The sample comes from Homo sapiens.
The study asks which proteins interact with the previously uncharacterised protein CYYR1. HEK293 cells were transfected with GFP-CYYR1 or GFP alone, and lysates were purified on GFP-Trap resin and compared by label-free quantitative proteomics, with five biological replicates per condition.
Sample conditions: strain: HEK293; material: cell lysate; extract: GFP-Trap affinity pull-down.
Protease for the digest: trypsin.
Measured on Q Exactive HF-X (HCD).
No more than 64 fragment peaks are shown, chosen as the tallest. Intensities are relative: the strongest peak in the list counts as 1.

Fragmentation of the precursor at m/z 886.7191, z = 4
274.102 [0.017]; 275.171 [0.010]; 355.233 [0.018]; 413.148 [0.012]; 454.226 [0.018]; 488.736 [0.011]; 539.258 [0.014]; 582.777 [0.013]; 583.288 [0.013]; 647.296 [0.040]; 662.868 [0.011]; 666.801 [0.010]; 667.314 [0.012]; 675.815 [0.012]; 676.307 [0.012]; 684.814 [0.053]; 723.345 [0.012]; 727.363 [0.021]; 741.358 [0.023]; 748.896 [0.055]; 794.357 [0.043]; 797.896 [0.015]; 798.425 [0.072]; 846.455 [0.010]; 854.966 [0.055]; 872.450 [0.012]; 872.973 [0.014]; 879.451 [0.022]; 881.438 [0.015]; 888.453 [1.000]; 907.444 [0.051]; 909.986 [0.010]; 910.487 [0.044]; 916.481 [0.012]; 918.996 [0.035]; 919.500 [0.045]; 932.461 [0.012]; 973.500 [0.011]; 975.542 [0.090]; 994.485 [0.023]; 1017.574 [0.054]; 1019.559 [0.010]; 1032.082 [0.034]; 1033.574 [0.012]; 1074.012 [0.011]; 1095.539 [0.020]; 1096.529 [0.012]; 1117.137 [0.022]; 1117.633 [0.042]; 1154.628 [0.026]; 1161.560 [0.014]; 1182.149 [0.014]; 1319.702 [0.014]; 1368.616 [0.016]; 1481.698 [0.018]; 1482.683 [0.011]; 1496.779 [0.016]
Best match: M(+15.99)RQSGAFLSTSEGLILQLVGDAVHPQFKEIQK
Estimated confidence: 99%
Monoisotopic mass: 3542.8555 Da; Precursor error: -2.3 ppm; Explained intensity: 45%; Organism: Homo sapiens; Precursor neutral mass: 3542.847 Da; Order not fixed by the main ion series: M1-A6, T10-E12, G20-D21, A22-V23, P25-I30, Q31-K32
Fragment assignments: y2 275.171, y8 1017.574, y9 1154.628, y11(2+) 662.868, y13 1496.779, y13(2+) 748.896, y14(2+) 798.425, y15(2+) 854.966, y16(2+) 918.996, y17(2+) 975.542, y18(2+) 1032.082, y20(2+) 1117.137, b6 647.296, b7 794.357, b8 907.444, b8(2+) 454.226, b9 994.485, b13 1368.616, b13(2+) 684.814, b14 1481.698, b14(2+) 741.358, b15(2+) 797.896, y15-NH3(2+) 846.455, y16-H2O(2+) 909.986, y16-NH3(2+) 910.487, b9-H2O(2+) 488.736, b10-H2O(2+) 539.258, b11-H2O(2+) 582.777, b13-H2O(2+) 675.815, b13-NH3(2+) 676.307, a8 879.451, int SEG 274.102, int ILQ 355.233, y16(2+) M+1 919.500, y20(2+) M+1 1117.633